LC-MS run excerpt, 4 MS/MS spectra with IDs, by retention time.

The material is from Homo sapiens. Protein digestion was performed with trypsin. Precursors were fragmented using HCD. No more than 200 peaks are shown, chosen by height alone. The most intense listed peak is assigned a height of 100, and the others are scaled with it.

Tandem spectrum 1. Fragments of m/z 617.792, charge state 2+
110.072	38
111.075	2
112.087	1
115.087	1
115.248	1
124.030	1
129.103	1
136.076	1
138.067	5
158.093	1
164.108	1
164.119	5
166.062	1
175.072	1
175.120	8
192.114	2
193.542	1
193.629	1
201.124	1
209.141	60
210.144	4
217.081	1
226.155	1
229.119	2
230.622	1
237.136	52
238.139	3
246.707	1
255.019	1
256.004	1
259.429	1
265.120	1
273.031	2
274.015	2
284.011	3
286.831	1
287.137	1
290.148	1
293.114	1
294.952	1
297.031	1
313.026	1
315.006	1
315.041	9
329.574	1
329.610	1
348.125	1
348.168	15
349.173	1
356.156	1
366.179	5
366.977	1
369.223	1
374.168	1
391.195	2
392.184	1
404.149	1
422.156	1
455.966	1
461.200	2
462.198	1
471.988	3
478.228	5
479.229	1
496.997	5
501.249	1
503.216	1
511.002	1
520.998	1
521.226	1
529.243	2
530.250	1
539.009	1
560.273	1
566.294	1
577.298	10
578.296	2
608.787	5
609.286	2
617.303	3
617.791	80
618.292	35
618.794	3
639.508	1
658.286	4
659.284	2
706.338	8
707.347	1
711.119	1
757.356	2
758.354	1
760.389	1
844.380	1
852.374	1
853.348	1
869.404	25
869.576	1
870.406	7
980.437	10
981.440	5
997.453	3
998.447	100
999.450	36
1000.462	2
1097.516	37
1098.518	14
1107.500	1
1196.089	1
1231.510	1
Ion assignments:
175.12: y1
391.20: y3
478.23: y4
577.30: y5
706.34: y6
869.40: y7
998.45: y8
1097.52: y9
237.14: b2
366.18: b3
529.24: b4
658.29: b5
757.36: b6
844.38: b7
158.09: y1-NH3
287.14: y2-NH3
374.17: y3-NH3
461.20: y4-NH3
560.27: y5-NH3
852.37: y7-NH3
980.44: y8-H2O
348.17: b3-H2O
209.14: a2
501.25: a4
608.79: p-H2O²⁺
617.79: p²⁺
175.07: int. SS
201.12: int. VE-CO
217.08: int. SQ[+0.9840]
229.12: int. VE
265.12: int. EY-CO
293.11: int. EY
392.18: int. VEY
404.15: int. EYE-H2O
422.16: int. EYE
521.23: int. VEYE
110.07: imm(H)
112.09: imm(R-NH3)
136.08: imm(Y)
111.08: imm(H)+i
210.14: a2+i
238.14: b2+i
349.17: b3-H2O+i
479.23: y4+i
530.25: b4+i
578.30: y5+i
609.29: p-H2O²⁺+i
618.29: p²⁺+i
618.79: p²⁺+2i
659.28: b5+i
707.35: y6+i
758.35: b6+i
870.41: y7+i
981.44: y8-H2O+i
999.45: y8+i
1000.46: y8+2i
1098.52: y9+i
Likeliest peptide: HVEYEVSSQ[+0.9840]R (high)

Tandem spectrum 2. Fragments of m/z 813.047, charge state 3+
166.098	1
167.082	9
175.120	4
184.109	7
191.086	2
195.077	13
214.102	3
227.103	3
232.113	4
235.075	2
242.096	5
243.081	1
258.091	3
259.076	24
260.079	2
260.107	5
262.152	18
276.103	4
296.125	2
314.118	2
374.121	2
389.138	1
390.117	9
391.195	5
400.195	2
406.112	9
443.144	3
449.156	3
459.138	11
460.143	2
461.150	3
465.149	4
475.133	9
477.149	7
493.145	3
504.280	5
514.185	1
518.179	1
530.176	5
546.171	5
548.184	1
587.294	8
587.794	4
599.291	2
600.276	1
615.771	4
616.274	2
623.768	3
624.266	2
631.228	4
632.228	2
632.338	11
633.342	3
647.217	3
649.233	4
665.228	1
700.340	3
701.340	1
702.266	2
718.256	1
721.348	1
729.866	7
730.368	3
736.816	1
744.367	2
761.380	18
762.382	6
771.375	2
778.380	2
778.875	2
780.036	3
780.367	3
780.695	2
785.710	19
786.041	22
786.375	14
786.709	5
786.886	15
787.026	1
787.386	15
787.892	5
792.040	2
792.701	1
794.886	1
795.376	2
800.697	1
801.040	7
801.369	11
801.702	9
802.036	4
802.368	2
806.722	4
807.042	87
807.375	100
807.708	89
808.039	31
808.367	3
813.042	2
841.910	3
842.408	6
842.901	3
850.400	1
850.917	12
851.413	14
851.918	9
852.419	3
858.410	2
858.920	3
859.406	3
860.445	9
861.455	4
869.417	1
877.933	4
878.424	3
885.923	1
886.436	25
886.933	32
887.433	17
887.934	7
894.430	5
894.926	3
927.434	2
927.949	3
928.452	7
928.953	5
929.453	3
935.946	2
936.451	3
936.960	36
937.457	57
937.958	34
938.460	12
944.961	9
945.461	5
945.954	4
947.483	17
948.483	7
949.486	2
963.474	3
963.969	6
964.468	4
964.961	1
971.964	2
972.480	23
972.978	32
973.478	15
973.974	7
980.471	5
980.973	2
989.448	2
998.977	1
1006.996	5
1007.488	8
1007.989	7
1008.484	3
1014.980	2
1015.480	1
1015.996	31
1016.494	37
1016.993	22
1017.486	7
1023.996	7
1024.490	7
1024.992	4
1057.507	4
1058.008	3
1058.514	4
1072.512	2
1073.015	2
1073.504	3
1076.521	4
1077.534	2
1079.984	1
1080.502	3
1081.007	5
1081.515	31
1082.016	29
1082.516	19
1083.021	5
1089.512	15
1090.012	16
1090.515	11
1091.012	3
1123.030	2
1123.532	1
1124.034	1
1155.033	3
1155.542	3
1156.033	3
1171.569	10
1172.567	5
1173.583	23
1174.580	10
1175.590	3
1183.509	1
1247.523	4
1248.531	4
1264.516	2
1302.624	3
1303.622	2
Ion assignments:
175.12: y1
262.15: y2
391.20: y3
504.28: y4
632.34: y5
761.38: y6
860.45: y7
947.48: y8
1076.52: y9
1173.58: y10
587.29: y10²⁺
1302.62: y11
729.87: y12²⁺
786.89: y13²⁺
850.92: y14²⁺
886.44: y15²⁺
936.96: y16²⁺
972.48: y17²⁺
1016.00: y18²⁺
1081.52: y19²⁺
1155.03: y20²⁺
276.10: b2
1058.51: y9-H2O
721.35: y12-NH3²⁺
778.38: y13-NH3²⁺
841.91: y14-H2O²⁺
842.41: y14-NH3²⁺
927.95: y16-H2O²⁺
928.45: y16-NH3²⁺
963.47: y17-H2O²⁺
963.97: y17-NH3²⁺
1007.00: y18-H2O²⁺
1007.49: y18-NH3²⁺
1072.51: y19-H2O²⁺
1123.03: y20-CH4SO²⁺
258.09: b2-H2O
259.08: b2-NH3
390.12: b3-NH3
477.15: b4-NH3
548.18: b5-NH3
649.23: b6-NH3
1247.52: b11-NH3
623.77: b11-H2O²⁺
736.82: b13-H2O²⁺
1079.98: b19-NH3²⁺
807.04: p-H2O³⁺
813.04: p³⁺
227.10: int. EP
400.20: int. NRE
260.08: b2-NH3+i
587.79: y10²⁺+i
624.27: b11-H2O²⁺+i
633.34: y5+i
730.37: y12²⁺+i
762.38: y6+i
778.88: y13-NH3²⁺+i
787.39: y13²⁺+i
787.89: y13²⁺+2i
807.38: p-H2O³⁺+i
807.71: p-H2O³⁺+2i
808.04: p-H2O³⁺+3i
851.41: y14²⁺+i
851.92: y14²⁺+2i
852.42: y14²⁺+3i
861.46: y7+i
886.93: y15²⁺+i
887.43: y15²⁺+2i
887.93: y15²⁺+3i
928.95: y16-NH3²⁺+i
929.45: y16-NH3²⁺+2i
937.46: y16²⁺+i
937.96: y16²⁺+2i
938.46: y16²⁺+3i
948.48: y8+i
949.49: y8+2i
964.47: y17-NH3²⁺+i
964.96: y17-NH3²⁺+2i
972.98: y17²⁺+i
973.48: y17²⁺+2i
973.97: y17²⁺+3i
1007.99: y18-NH3²⁺+i
1008.48: y18-NH3²⁺+2i
1016.49: y18²⁺+i
1016.99: y18²⁺+2i
1017.49: y18²⁺+3i
1073.02: y19-H2O²⁺+i
1077.53: y9+i
1082.02: y19²⁺+i
1082.52: y19²⁺+2i
1083.02: y19²⁺+3i
1123.53: y20-CH4SO²⁺+i
1124.03: y20-CH4SO²⁺+2i
1155.54: y20²⁺+i
1174.58: y10+i
1175.59: y10+2i
1248.53: b11-NH3+i
1303.62: y11+i
Likeliest peptide: QM[+15.9949]MSATAQNREPESVEQLESR (fairly high)

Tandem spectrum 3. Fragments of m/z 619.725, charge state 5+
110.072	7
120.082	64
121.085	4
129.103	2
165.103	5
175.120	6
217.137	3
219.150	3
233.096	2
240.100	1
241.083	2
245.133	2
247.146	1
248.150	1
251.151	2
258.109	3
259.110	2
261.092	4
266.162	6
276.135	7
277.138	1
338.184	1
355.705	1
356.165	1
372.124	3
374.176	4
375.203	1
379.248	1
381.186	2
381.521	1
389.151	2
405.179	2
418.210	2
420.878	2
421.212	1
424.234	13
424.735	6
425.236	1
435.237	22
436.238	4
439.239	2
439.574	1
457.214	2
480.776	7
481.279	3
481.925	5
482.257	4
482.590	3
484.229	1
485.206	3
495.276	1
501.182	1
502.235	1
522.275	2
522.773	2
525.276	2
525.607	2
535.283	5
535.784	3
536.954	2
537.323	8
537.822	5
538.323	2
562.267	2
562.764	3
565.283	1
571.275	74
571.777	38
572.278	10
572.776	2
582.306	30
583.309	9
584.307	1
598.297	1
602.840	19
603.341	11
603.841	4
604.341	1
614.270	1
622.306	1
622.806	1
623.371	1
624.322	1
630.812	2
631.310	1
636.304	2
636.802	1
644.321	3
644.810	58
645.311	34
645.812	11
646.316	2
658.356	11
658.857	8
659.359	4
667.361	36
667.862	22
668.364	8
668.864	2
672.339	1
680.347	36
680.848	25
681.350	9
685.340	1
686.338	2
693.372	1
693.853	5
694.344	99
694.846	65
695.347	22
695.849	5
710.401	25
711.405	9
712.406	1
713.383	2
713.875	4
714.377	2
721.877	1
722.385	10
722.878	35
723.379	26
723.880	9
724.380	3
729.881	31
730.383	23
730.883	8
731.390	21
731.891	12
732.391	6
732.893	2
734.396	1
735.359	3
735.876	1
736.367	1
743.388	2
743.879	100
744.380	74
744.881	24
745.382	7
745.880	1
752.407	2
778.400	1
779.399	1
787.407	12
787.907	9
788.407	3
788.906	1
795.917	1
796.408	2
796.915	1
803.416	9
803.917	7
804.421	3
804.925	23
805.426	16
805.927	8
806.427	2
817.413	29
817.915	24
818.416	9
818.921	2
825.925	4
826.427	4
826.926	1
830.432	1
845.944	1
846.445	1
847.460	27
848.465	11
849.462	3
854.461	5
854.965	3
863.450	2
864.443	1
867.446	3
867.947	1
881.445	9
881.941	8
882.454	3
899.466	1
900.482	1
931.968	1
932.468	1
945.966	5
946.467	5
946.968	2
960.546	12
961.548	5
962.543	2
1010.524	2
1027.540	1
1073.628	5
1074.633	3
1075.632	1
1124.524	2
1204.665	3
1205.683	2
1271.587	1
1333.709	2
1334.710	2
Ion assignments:
175.12: y1
338.18: y2
435.24: y3
582.31: y4
710.40: y5
355.71: y5²⁺
847.46: y6
424.23: y6²⁺
960.55: y7
480.78: y7²⁺
1073.63: y8
537.32: y8²⁺
1204.67: y9
602.84: y9²⁺
1333.71: y10
667.36: y10²⁺
804.93: y12²⁺
536.95: y12³⁺
854.46: y13²⁺
375.20: b6²⁺
571.28: b9²⁺
381.19: b9³⁺
644.81: b10²⁺
694.34: b11²⁺
743.88: b12²⁺
817.41: b13²⁺
881.45: b14²⁺
945.97: b15²⁺
418.21: y3-NH3
565.28: y4-NH3
693.37: y5-NH3
830.43: y6-NH3
658.36: y10-H2O²⁺
722.39: y11-H2O²⁺
722.88: y11-NH3²⁺
795.92: y12-H2O²⁺
796.41: y12-NH3²⁺
845.94: y13-NH3²⁺
1124.52: b9-NH3
562.27: b9-H2O²⁺
562.76: b9-NH3²⁺
1271.59: b10-NH3
685.34: b11-H2O²⁺
735.36: b12-NH3²⁺
217.14: int. ML-CO
219.15: int. FV-CO
233.10: int. EM-CO
240.10: int. QE-H2O
245.13: int. ML
247.15: int. FV
251.15: int. LH
258.11: int. QE
261.09: int. EM
266.16: int. HK
276.14: int. FQ
356.17: int. EML-H2O
374.18: int. EML
379.25: int. LHK
389.15: int. QEM
405.18: int. FQE
495.28: int. MLLH
502.24: int. QEML
110.07: imm(H)
120.08: imm(F)
121.09: imm(F)+i
277.14: int. FQ+i
381.52: b9³⁺+i
424.74: y6²⁺+i
425.24: y6²⁺+2i
436.24: y3+i
481.28: y7²⁺+i
537.82: y8²⁺+i
538.32: y8²⁺+2i
571.78: b9²⁺+i
572.28: b9²⁺+2i
572.78: b9²⁺+3i
583.31: y4+i
584.31: y4+2i
603.34: y9²⁺+i
603.84: y9²⁺+2i
604.34: y9²⁺+3i
645.31: b10²⁺+i
645.81: b10²⁺+2i
646.32: b10²⁺+3i
658.86: y10-H2O²⁺+i
659.36: y10-H2O²⁺+2i
667.86: y10²⁺+i
668.36: y10²⁺+2i
668.86: y10²⁺+3i
694.85: b11²⁺+i
695.35: b11²⁺+2i
695.85: b11²⁺+3i
711.41: y5+i
712.41: y5+2i
723.38: y11-NH3²⁺+i
723.88: y11-NH3²⁺+2i
724.38: y11-NH3²⁺+3i
744.38: b12²⁺+i
744.88: b12²⁺+2i
745.38: b12²⁺+3i
796.92: y12-NH3²⁺+i
805.43: y12²⁺+i
805.93: y12²⁺+2i
806.43: y12²⁺+3i
817.92: b13²⁺+i
818.42: b13²⁺+2i
818.92: b13²⁺+3i
846.45: y13-NH3²⁺+i
848.47: y6+i
849.46: y6+2i
854.97: y13²⁺+i
881.94: b14²⁺+i
946.47: b15²⁺+i
946.97: b15²⁺+2i
961.55: y7+i
962.54: y7+2i
1074.63: y8+i
1075.63: y8+2i
1334.71: y10+i
Likeliest peptide: SSVYRRYNDFVVFQEMLLHKFPYR (high)

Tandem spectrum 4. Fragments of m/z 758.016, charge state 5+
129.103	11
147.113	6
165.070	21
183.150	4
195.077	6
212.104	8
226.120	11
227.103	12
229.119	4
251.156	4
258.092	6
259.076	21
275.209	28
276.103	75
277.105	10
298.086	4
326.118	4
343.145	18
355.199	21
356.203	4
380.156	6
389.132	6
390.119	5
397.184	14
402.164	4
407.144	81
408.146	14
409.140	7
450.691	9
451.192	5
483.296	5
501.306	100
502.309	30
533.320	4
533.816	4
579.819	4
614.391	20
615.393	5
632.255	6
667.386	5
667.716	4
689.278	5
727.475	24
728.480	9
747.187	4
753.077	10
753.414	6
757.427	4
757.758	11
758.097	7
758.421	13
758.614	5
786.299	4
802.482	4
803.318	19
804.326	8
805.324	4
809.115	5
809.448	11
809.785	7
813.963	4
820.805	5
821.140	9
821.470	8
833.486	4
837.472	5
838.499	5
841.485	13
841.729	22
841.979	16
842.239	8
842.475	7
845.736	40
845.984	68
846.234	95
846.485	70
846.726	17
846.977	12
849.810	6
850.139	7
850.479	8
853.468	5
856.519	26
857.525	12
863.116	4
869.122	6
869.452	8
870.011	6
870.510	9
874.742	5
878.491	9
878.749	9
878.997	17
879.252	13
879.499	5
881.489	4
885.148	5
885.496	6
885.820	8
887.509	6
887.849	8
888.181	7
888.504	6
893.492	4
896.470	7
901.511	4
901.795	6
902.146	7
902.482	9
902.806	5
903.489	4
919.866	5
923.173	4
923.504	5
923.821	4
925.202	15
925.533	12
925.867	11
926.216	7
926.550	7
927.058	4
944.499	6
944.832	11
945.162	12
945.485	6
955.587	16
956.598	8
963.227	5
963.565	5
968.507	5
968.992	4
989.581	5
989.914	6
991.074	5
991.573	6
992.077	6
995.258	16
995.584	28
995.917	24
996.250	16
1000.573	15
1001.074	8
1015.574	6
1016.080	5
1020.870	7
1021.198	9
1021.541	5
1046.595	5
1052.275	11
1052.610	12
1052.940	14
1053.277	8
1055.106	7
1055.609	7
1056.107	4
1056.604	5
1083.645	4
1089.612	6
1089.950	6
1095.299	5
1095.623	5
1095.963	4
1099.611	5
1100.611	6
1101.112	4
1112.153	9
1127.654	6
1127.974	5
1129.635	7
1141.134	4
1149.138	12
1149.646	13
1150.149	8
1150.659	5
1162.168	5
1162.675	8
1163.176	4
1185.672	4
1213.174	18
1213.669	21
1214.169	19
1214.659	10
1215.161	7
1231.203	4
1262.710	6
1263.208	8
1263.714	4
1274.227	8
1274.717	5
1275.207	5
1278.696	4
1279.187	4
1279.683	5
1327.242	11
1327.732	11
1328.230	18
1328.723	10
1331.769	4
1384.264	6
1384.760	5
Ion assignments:
147.11: y1
275.21: y2
501.31: y4
251.16: y4²⁺
614.39: y5
727.48: y6
856.52: y7
955.59: y8
1083.65: y9
870.01: y15²⁺
991.07: y17²⁺
1055.11: y18²⁺
1162.17: y20²⁺
820.81: y21³⁺
1274.23: y22²⁺
849.81: y22³⁺
887.51: y23³⁺
925.20: y24³⁺
995.26: y26³⁺
1052.28: y28³⁺
276.10: b2
407.14: b3
632.26: b5
689.28: b6
803.32: b7
944.50: b25³⁺
129.10: y1-H2O
483.30: y4-H2O
533.32: y9-H2O²⁺
533.82: y9-NH3²⁺
1046.60: y18-NH3²⁺
212.10: b2-CH4SO
258.09: b2-H2O
259.08: b2-NH3
343.15: b3-CH4SO
389.13: b3-H2O
390.12: b3-NH3
786.30: b7-NH3
226.12: int. PQ
227.10: int. PE
229.12: int. VE
355.20: int. PEK
397.18: int. PQGN
277.11: b2+i
356.20: int. PEK+i
408.15: b3+i
502.31: y4+i
615.39: y5+i
728.48: y6+i
804.33: b7+i
805.32: b7+2i
821.14: y21³⁺+i
821.47: y21³⁺+2i
850.14: y22³⁺+i
850.48: y22³⁺+2i
857.53: y7+i
870.51: y15²⁺+i
887.85: y23³⁺+i
888.18: y23³⁺+2i
925.53: y24³⁺+i
925.87: y24³⁺+2i
944.83: b25³⁺+i
945.16: b25³⁺+2i
956.60: y8+i
991.57: y17²⁺+i
992.08: y17²⁺+2i
995.58: y26³⁺+i
995.92: y26³⁺+2i
996.25: y26³⁺+3i
1052.61: y28³⁺+i
1052.94: y28³⁺+2i
1053.28: y28³⁺+3i
1055.61: y18²⁺+i
1056.11: y18²⁺+2i
1056.60: y18²⁺+3i
1162.68: y20²⁺+i
1163.18: y20²⁺+2i
Likeliest peptide: M[+15.9949]QMPQGNPLLLSHTLQELLARDTVQVELIPEKK (high)